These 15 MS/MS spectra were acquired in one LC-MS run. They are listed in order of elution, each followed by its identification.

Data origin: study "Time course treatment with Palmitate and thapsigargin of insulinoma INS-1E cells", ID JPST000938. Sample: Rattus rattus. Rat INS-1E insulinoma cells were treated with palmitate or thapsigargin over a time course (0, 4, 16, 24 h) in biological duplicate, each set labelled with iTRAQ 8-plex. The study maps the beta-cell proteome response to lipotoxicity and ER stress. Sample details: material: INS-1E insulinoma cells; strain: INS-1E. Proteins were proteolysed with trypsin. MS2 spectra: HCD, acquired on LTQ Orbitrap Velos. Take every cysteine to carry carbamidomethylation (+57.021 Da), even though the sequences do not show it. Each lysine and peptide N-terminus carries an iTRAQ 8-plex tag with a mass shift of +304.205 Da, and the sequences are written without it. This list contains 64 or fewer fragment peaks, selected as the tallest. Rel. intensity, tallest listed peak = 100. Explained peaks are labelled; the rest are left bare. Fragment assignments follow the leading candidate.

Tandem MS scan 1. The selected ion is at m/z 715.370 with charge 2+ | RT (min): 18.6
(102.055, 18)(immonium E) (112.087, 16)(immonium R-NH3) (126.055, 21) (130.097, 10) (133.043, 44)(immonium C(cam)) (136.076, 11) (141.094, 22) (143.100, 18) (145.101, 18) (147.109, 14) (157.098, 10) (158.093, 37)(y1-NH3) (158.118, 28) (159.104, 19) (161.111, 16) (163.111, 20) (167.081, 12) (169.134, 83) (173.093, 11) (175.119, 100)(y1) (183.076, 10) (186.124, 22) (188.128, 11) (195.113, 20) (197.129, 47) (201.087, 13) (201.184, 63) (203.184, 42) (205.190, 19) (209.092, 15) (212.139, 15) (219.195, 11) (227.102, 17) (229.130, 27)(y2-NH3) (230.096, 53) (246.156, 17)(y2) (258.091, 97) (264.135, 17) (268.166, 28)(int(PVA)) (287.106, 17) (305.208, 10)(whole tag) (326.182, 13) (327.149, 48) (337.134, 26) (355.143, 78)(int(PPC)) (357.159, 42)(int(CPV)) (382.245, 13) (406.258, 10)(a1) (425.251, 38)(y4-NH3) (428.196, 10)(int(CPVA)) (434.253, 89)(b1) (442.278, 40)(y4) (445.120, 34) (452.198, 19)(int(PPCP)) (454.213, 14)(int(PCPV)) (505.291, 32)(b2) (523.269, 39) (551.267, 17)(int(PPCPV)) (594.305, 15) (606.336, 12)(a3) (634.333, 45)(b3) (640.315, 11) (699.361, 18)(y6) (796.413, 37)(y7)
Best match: EAEPPCPVAR [99%]
Elemental formula: C54[13C]7H100N17[15N]O19S; Calculated mass: 1428.7338 Da; Bond coverage: 7 of 9; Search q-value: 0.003

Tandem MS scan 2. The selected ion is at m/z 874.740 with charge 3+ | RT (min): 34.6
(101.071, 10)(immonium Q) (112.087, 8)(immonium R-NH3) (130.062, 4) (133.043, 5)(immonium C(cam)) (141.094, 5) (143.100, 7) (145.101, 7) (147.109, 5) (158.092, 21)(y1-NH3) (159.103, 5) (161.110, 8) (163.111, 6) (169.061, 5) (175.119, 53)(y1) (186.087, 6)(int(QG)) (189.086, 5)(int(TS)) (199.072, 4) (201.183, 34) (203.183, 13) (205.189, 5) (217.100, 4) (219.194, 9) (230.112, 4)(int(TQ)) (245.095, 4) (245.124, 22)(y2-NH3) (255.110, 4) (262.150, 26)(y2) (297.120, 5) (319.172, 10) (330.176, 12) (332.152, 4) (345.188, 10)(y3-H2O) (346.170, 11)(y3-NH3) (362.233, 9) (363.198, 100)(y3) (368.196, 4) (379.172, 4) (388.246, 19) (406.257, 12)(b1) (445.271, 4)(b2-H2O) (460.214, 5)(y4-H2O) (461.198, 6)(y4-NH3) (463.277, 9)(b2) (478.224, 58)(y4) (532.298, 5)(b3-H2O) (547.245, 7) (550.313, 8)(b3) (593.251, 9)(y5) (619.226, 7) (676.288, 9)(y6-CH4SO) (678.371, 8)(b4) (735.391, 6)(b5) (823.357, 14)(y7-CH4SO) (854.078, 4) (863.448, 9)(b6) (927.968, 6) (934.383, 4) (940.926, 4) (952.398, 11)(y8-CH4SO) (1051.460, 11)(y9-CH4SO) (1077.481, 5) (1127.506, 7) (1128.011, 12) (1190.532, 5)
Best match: TGSQGQCTQVRVEFM[+15.9949]DDTSR [99%]
Elemental formula: C98[13C]7H172N33[15N]O40S2; Calculated mass: 2621.2117 Da; Bond coverage: 11 of 19; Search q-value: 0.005

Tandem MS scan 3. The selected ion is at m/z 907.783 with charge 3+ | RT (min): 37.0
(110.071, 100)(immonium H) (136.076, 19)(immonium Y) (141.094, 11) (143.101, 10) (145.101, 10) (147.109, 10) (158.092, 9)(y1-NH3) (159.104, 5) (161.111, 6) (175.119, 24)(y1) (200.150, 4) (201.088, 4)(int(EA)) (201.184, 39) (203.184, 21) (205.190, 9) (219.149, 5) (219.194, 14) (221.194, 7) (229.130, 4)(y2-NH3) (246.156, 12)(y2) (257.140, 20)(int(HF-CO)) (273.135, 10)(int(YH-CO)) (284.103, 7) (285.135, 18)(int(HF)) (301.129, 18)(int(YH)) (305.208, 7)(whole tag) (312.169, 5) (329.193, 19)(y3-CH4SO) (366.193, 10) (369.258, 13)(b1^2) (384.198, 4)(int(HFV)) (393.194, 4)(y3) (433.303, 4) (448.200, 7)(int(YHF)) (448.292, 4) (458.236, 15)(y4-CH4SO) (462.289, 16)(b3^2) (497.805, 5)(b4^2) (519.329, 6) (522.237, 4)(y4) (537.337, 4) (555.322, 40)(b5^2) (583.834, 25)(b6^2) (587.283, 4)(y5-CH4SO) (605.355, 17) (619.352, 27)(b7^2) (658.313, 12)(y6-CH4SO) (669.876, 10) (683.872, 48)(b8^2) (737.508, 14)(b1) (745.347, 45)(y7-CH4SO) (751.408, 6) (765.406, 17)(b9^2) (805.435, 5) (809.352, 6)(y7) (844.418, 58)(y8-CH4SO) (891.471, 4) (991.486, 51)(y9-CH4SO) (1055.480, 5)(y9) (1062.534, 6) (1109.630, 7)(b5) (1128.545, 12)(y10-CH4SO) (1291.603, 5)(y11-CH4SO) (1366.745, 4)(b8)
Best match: KGEADGAEYHFVSAEEM[+15.9949]AR [99%]
Elemental formula: C103[13C]14H181N31[15N]2O39S; Calculated mass: 2720.3326 Da; Bond coverage: 14 of 18; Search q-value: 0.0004

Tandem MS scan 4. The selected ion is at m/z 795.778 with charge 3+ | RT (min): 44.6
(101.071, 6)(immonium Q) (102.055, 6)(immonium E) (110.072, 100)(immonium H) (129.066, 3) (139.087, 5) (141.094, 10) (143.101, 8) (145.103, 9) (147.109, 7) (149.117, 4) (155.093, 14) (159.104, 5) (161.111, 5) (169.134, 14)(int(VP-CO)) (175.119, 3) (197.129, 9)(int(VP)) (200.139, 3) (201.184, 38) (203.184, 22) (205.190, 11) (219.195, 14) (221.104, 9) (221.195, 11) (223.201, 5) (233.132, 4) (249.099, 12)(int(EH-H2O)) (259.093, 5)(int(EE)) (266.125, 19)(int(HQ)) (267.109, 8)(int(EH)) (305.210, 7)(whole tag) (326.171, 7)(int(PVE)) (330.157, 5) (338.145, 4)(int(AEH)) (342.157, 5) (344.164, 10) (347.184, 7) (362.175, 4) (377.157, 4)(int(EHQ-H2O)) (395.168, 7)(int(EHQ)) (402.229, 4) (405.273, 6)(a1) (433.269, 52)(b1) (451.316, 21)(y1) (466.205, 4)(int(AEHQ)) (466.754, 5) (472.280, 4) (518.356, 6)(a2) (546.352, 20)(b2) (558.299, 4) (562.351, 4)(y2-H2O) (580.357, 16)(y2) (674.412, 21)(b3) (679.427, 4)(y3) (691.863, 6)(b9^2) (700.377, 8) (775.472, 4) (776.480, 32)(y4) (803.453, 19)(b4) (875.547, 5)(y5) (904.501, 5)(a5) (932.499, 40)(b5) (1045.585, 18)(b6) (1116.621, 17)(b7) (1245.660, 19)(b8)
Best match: QLQEELAEHQVPVEK [99%]
Elemental formula: C91[13C]14H173N27[15N]2O33; Calculated mass: 2384.3161 Da; Bond coverage: 14 of 14; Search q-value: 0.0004

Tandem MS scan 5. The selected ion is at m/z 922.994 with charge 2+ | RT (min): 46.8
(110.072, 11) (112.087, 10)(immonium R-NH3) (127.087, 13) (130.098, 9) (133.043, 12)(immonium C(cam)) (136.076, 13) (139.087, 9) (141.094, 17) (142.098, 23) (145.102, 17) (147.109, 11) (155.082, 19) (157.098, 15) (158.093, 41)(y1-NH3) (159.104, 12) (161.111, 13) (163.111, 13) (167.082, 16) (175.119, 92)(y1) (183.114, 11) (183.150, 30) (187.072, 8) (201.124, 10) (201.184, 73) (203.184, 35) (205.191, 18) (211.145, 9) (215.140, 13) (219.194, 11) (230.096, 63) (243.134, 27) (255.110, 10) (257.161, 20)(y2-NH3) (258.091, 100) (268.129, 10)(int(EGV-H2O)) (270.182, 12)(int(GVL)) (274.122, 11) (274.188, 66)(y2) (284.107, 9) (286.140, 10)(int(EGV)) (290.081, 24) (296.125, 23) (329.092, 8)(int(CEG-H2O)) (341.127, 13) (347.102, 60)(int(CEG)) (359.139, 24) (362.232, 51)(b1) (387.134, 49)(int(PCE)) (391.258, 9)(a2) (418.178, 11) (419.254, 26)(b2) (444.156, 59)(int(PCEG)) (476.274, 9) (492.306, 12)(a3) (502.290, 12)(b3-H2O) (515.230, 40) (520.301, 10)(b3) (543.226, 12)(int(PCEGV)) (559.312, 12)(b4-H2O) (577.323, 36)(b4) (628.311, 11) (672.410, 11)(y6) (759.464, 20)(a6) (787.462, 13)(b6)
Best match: GGTGPLPCEGVLEVR [99%]
Elemental formula: C72[13C]7H133N22[15N]O25S; Calculated mass: 1843.9769 Da; Bond coverage: 8 of 14; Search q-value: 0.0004

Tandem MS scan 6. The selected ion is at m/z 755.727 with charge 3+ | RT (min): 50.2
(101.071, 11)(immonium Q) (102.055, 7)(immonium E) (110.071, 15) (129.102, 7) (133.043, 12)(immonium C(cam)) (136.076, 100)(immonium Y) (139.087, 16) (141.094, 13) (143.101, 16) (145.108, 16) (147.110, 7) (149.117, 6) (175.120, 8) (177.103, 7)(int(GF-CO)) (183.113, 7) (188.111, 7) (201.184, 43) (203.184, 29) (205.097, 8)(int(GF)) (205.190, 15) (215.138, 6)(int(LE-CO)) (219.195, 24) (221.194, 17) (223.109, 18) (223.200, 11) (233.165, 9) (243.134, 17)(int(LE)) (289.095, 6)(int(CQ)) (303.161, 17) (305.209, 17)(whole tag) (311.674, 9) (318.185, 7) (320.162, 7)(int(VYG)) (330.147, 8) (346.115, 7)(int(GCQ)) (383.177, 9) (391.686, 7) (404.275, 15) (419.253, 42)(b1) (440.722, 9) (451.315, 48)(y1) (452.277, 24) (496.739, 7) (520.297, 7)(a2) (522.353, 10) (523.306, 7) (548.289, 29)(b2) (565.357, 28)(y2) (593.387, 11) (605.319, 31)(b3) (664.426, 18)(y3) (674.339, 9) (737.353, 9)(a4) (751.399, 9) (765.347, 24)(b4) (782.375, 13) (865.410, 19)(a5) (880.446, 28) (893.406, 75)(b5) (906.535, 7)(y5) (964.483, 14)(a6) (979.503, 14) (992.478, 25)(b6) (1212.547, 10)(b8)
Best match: NEGCQVYGFLEVNK [99%]
Elemental formula: C86[13C]14H157N25[15N]2O30S; Calculated mass: 2264.1721 Da; Bond coverage: 11 of 13; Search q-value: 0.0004

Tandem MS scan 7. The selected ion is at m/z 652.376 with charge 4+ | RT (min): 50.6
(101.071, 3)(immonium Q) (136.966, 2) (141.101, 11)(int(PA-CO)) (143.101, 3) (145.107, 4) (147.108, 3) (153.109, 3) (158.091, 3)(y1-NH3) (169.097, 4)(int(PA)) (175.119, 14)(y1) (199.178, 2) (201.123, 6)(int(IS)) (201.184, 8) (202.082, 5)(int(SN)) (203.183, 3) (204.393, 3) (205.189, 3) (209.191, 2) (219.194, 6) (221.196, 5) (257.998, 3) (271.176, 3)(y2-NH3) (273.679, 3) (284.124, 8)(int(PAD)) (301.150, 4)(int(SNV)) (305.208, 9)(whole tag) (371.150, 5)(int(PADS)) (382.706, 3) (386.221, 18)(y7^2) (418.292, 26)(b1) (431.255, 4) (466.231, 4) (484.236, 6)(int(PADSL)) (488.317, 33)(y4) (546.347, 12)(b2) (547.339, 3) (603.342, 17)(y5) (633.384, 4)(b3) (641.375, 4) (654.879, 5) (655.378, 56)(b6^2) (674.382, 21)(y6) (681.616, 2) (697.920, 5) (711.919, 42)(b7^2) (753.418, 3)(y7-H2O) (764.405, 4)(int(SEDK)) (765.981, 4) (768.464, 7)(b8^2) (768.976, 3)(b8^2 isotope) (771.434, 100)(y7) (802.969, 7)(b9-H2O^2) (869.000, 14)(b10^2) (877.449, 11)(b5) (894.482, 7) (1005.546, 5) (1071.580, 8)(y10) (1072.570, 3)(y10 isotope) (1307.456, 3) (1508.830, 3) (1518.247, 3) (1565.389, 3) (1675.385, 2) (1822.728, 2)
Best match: LQSEDKIISNVPADSLIR [99%]
Elemental formula: C100[13C]14H196N30[15N]2O36; Calculated mass: 2605.4900 Da; Bond coverage: 13 of 17; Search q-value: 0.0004

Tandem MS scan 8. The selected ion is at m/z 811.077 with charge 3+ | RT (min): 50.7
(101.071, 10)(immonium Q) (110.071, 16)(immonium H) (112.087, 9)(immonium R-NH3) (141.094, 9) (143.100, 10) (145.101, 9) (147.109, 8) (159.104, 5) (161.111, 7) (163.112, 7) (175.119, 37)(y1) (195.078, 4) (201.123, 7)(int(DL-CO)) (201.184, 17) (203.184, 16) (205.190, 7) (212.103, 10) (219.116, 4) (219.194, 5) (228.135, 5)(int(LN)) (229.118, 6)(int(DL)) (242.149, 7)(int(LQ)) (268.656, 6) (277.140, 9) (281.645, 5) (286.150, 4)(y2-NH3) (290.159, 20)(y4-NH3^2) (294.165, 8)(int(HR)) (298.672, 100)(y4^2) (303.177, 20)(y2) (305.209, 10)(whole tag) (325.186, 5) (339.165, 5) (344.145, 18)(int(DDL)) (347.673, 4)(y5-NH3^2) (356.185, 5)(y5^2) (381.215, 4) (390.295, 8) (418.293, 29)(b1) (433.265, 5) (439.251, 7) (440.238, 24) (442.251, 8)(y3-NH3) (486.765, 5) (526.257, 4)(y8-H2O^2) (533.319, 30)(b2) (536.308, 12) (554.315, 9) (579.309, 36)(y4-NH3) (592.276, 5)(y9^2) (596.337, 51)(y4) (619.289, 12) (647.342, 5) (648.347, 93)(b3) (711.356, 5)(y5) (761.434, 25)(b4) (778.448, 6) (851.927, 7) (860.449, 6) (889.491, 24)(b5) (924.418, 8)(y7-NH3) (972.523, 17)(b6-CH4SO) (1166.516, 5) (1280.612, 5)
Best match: IDDLQM[+15.9949]VLNQTEDHRQR [99%]
Elemental formula: C93[13C]7H167N32[15N]O35S; Calculated mass: 2430.2228 Da; Bond coverage: 10 of 16; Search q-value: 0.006

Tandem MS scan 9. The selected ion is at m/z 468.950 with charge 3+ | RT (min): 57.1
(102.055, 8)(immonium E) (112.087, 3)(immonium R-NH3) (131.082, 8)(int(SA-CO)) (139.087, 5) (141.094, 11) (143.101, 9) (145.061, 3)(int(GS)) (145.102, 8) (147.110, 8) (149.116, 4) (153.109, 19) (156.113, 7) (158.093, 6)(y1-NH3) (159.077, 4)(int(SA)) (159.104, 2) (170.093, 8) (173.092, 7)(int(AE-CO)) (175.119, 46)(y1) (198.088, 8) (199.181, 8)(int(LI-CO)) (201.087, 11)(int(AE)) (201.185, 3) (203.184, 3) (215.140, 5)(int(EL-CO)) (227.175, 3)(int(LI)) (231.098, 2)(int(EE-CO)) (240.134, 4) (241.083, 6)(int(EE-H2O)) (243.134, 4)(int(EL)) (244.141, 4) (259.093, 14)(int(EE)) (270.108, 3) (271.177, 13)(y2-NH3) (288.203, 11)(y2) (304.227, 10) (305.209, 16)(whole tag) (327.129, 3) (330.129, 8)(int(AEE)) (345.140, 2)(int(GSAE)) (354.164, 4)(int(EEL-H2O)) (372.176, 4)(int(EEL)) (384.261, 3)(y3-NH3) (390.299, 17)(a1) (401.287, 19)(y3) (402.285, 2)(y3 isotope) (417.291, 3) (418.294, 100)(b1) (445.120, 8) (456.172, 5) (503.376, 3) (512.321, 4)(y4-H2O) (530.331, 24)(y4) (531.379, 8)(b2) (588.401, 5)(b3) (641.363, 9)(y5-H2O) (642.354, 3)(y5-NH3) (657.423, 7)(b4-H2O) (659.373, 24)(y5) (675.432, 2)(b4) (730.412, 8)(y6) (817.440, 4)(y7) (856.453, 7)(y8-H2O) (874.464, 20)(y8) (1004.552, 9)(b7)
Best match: LIGSAEELIR [99%]
Elemental formula: C55[13C]7H109N16[15N]O19; Calculated mass: 1403.8291 Da; Bond coverage: 9 of 9; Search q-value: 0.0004

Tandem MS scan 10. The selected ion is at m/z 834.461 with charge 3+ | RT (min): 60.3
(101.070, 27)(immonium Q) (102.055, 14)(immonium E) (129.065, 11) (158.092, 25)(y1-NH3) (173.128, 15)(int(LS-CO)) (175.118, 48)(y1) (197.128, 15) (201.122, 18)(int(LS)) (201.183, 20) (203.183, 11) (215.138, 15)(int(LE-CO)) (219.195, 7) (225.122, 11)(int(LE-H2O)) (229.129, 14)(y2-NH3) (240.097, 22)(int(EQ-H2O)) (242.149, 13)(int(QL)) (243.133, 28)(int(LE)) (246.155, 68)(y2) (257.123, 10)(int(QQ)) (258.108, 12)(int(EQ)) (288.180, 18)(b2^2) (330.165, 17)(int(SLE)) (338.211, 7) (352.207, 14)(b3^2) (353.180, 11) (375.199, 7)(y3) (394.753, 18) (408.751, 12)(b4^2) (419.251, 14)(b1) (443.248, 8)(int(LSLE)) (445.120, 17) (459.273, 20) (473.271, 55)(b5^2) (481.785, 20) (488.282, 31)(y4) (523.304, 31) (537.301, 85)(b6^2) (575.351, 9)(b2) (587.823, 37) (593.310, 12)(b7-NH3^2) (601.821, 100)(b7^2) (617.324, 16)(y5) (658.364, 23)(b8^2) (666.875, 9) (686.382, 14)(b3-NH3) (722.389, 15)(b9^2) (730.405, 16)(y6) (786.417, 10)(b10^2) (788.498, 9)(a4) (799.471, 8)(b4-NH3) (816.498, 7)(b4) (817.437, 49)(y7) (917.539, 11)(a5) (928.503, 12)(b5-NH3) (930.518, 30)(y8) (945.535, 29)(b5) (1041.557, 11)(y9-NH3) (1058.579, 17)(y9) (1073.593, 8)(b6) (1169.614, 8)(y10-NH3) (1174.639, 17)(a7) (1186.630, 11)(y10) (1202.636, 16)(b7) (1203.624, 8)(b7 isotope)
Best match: NRQLEQELQQLSLELEAR [99%]
Elemental formula: C99[13C]7H181N32[15N]O36; Calculated mass: 2500.3552 Da; Bond coverage: 17 of 17; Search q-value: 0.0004

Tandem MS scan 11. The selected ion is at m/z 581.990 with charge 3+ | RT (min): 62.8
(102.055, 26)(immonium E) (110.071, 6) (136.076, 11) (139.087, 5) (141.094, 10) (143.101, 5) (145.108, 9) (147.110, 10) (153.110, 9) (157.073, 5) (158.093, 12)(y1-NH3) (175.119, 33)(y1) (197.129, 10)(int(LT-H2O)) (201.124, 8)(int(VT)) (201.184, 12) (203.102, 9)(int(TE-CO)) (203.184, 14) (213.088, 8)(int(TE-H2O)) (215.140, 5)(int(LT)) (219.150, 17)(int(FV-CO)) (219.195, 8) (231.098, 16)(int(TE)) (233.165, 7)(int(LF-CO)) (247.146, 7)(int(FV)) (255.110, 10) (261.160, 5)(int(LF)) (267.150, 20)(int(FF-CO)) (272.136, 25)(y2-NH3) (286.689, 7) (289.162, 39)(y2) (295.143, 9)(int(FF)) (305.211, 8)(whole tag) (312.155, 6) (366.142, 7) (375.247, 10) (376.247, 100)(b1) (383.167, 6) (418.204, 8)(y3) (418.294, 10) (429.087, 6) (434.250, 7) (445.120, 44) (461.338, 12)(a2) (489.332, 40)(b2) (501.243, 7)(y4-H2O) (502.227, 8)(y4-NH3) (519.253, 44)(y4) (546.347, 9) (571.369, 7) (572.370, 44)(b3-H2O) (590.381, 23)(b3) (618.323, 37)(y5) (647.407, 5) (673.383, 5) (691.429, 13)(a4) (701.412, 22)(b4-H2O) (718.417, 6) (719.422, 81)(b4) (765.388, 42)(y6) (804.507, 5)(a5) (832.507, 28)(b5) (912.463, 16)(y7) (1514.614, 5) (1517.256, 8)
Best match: ALTELFFVTENR [99%]
Elemental formula: C73[13C]7H126N19[15N]O23; Calculated mass: 1742.9510 Da; Bond coverage: 11 of 11; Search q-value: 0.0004

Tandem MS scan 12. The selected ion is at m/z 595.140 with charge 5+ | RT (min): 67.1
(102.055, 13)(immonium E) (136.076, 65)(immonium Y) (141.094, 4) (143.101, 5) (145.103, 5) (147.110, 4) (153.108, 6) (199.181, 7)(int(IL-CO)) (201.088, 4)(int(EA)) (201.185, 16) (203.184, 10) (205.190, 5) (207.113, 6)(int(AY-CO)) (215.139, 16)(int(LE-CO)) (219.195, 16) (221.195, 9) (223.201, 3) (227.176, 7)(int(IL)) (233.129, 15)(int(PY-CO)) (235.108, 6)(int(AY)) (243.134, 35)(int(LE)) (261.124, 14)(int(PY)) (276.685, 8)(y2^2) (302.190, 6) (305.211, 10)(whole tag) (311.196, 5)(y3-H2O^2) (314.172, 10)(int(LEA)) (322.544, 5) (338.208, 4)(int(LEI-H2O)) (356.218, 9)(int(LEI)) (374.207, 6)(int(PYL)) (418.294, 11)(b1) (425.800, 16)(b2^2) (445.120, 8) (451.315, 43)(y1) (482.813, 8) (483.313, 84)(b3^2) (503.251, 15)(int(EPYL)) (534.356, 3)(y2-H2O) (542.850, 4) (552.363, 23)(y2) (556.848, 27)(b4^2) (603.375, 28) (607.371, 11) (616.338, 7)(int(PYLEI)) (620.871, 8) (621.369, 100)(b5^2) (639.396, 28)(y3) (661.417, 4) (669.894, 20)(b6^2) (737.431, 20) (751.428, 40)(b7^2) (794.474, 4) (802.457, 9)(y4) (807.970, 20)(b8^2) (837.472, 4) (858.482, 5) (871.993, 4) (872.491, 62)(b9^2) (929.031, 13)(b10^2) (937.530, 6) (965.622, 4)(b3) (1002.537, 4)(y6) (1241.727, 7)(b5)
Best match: LKDFEPYLEILEAYSTK [99%]
Elemental formula: C118[13C]21H219N28[15N]3O39; Calculated mass: 2970.6722 Da; Bond coverage: 15 of 16; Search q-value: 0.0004

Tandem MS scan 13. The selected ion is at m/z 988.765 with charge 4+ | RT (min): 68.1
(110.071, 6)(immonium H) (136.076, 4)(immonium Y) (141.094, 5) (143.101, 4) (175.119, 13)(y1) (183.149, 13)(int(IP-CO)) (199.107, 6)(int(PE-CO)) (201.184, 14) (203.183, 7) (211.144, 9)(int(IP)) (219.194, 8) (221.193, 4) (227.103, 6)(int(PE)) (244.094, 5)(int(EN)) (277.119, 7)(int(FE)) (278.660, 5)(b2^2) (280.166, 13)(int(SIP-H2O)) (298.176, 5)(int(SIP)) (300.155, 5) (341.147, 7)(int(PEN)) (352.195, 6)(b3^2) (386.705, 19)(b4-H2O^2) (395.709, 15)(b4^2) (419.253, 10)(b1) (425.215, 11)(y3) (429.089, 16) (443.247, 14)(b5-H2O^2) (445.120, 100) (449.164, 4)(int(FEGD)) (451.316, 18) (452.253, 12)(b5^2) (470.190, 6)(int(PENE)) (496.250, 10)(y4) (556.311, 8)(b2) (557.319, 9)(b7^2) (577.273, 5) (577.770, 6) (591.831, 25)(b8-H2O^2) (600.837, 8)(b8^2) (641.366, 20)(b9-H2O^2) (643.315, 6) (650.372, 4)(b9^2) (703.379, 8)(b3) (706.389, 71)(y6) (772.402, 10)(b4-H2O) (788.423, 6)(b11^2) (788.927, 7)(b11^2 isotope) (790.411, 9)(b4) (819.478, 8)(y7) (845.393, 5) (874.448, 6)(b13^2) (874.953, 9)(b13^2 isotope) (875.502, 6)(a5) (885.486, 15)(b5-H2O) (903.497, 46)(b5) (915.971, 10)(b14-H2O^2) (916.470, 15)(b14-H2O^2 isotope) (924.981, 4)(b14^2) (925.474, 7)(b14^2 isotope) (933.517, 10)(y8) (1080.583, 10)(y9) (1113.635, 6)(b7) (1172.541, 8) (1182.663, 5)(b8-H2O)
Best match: NHFSIPISVFEGDTLLGIASPENEFNIPLASYR [99%]
Elemental formula: C174[13C]7H275N44[15N]O54; Calculated mass: 3951.0361 Da; Bond coverage: 18 of 32; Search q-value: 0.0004

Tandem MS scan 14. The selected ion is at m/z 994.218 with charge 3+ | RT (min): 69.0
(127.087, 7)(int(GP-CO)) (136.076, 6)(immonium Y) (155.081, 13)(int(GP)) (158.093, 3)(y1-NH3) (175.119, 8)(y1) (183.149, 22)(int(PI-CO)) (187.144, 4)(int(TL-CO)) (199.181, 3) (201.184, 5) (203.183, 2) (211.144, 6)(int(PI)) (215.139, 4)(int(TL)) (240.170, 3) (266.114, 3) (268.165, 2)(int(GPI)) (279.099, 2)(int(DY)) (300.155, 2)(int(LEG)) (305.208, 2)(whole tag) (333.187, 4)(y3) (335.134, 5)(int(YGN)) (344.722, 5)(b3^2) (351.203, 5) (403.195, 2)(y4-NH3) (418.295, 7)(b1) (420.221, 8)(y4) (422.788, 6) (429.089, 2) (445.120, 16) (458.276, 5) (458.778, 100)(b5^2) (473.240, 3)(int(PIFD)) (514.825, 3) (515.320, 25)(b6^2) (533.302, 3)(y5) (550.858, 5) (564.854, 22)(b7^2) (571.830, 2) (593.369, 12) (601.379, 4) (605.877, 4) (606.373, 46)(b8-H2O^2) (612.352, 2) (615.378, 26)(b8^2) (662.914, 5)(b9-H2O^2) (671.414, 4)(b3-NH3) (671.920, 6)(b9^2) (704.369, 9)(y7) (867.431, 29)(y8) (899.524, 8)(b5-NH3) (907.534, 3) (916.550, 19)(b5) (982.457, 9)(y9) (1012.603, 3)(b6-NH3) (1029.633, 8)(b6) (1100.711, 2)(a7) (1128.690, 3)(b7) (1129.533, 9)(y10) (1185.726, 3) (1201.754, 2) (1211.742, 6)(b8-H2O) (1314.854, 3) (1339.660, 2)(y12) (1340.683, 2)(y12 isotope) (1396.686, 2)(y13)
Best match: INRIDIVTLLEGPIFDYGNISGTR [99%]
Elemental formula: C127[13C]7H218N35[15N]O40; Calculated mass: 2979.6336 Da; Bond coverage: 17 of 23; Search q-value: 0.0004

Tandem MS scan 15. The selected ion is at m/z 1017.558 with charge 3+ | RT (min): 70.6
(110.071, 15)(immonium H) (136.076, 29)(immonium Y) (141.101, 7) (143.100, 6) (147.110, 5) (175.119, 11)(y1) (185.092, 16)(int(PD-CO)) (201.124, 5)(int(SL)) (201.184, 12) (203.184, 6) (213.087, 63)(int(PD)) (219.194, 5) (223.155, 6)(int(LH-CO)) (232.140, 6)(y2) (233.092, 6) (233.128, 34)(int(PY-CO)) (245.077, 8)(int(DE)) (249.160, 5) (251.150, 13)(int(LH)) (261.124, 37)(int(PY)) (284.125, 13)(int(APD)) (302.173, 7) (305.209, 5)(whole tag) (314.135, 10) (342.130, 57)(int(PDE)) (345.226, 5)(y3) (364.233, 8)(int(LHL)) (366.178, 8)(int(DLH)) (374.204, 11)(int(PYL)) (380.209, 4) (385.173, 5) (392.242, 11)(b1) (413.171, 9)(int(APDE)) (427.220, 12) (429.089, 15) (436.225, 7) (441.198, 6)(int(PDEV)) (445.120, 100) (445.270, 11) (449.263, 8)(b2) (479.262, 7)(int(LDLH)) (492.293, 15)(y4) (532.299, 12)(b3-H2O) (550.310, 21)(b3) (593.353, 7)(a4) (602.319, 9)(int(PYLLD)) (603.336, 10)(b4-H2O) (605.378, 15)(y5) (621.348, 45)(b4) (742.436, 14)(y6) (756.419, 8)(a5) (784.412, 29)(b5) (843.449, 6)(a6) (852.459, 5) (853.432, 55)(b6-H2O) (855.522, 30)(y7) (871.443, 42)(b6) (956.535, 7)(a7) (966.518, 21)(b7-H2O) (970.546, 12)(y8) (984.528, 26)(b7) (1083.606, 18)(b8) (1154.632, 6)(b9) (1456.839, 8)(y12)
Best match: SGTAYSLVAPDEVPYLLDLHLFLGR [99%]
Elemental formula: C135[13C]7H220N33[15N]O40; Calculated mass: 3049.6431 Da; Bond coverage: 18 of 24; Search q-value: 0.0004